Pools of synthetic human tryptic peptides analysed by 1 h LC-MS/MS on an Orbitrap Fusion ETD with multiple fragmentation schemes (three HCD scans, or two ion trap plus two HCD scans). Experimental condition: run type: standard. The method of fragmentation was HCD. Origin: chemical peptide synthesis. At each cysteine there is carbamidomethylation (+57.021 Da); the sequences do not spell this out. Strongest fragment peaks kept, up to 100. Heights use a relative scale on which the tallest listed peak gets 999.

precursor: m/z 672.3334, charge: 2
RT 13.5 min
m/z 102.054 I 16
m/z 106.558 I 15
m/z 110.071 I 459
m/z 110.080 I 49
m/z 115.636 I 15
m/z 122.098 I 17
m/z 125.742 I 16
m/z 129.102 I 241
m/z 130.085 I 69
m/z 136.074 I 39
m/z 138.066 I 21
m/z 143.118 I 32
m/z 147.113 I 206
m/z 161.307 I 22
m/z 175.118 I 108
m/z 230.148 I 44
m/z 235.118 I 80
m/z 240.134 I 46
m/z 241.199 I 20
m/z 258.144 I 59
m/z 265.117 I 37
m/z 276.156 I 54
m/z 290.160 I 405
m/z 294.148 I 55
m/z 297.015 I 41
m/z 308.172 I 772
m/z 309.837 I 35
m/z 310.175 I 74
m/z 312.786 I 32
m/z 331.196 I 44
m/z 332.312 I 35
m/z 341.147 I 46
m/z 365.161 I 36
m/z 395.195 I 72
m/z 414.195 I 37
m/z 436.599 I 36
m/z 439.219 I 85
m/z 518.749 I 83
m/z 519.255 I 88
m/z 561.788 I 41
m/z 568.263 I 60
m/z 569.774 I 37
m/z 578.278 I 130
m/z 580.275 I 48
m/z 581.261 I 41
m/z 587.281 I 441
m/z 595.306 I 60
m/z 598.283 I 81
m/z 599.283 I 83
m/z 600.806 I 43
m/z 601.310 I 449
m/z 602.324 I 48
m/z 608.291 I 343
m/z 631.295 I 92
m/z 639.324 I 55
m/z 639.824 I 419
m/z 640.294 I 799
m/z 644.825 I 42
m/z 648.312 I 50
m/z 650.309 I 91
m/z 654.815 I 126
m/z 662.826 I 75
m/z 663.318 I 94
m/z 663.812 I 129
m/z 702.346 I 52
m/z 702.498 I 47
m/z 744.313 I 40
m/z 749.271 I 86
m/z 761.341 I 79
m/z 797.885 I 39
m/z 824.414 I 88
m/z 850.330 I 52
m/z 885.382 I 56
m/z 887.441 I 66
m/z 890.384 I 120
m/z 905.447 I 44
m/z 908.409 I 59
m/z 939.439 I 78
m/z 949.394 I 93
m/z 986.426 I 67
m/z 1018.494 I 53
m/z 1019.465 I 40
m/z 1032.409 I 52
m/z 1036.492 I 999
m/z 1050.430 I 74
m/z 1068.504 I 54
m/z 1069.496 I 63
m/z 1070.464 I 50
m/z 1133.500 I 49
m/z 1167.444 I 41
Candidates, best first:
* GLHPDQKEYEK | high
PTMs: none | Calculated mass: 1342.6517 Da | Explained intensity: 53% | Cleavages seen: 9 of 10 | Order taken from the database: G1-L2
Ions assigned:
1036.492 → y8
308.172 → b3
110.071 → H immonium
587.281 → y9++
290.160 → b3-H2O
129.102 → y1-H2O
147.113 → y1
578.278 → y9-H2O++
663.812 → p-NH3++
663.318 → p-H2O++
519.255 → y8++ iso1
824.414 → y6
439.219 → y3
599.283 → b10++
518.749 → y8++
598.283 → int. PDQKE
235.118 → int. HP
761.341 → int. PDQKEY
939.439 → y7
130.085 → y1-NH3
887.441 → b8-H2O
568.263 → y4
258.144 → y2-H2O
1068.504 → b9
276.156 → y2
1018.494 → y8-H2O
648.312 → b6
341.147 → int. PDQ
905.447 → b8
1019.465 → y8-NH3
136.074 → Y immonium
143.118 → a2
102.054 → E immonium